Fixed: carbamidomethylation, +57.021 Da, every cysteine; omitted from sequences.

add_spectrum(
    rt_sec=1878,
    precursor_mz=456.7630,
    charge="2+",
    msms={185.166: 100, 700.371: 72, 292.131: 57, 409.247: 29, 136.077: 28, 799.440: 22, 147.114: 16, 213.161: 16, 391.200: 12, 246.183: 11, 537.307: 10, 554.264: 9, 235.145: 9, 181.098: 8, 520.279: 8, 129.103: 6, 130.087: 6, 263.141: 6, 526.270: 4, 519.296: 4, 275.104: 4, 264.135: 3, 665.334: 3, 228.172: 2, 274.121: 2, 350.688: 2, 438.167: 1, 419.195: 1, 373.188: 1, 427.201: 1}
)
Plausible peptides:
* LVYQYVK (very high, 99%)
Mass error: -0.2 ppm | Share of listed intensity explained: 94% | Cleavages seen: 6 of 6 | Organism: Trichoplusia ni | Residues the ladder does not order: none
What each peak is: 185.17 -> a2 | 700.37 -> y5 | 292.13 -> internal YQ | 409.25 -> y3 | 136.08 -> Y immonium | 799.44 -> y6 | 147.11 -> y1 | 213.16 -> b2 | 391.20 -> internal VYQ | 246.18 -> y2 | 537.31 -> y4 | 554.26 -> internal VYQY | 235.15 -> internal VY-CO | 520.28 -> y4-NH3 | 129.10 -> y1-H2O | 130.09 -> y1-NH3 | 263.14 -> internal VY | 519.30 -> y4-H2O | 264.14 -> internal YQ-CO | 228.17 -> y2-H2O | 350.69 -> y5 2+

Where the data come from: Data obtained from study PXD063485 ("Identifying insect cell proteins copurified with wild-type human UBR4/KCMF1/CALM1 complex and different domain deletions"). Organism: Trichoplusia ni. Experimental condition: strain: High Five cells; material: purified recombinant human UBR4/KCMF1/CALM1 complex with copurified insect proteins; extract: HisTrap affinity and size-exclusion purification. The enzyme used for digestion was trypsin. Spectra were recorded on Orbitrap Exploris 480 using HCD fragmentation.